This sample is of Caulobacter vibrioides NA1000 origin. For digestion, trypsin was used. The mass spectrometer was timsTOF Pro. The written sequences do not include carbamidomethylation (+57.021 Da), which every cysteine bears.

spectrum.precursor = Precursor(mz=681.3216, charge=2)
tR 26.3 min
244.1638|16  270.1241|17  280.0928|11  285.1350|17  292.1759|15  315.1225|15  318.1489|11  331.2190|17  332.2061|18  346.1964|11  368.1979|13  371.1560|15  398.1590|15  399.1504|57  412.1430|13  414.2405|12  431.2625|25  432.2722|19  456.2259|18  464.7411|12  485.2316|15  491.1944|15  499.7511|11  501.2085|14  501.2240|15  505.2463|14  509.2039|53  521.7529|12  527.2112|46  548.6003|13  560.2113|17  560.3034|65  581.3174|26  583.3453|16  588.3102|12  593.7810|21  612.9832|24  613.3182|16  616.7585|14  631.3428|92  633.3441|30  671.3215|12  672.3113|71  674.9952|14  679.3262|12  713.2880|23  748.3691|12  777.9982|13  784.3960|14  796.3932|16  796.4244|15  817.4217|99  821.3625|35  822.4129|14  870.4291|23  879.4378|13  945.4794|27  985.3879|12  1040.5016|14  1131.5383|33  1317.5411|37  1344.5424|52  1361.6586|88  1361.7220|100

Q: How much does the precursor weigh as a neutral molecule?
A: That works out to 1360.629 Da: (m/z − 1.00728) × 2.

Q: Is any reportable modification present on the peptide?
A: None.

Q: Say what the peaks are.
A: 431.2625 [y4], 560.3034 [y5], 631.3428 [y6], 817.4217 [y7], 945.4794 [y8], 1131.5383 [y10], 414.2405 [y4-NH3], 521.7529 [y9-H2O 2+], 399.1504 [b4-H2O], 527.2112 [b5-H2O], 713.2880 [b6-H2O], 672.3113 [prec-H2O 2+], 501.2085 [int(ADQW)]

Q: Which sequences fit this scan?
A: ETADQWAEGQVK
Estimated probability: 99%
Alternatives: n/a

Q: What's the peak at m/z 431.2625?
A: Ion y4 is the peak at m/z 431.2625: the last 4 residues (GQVK), charge 1+.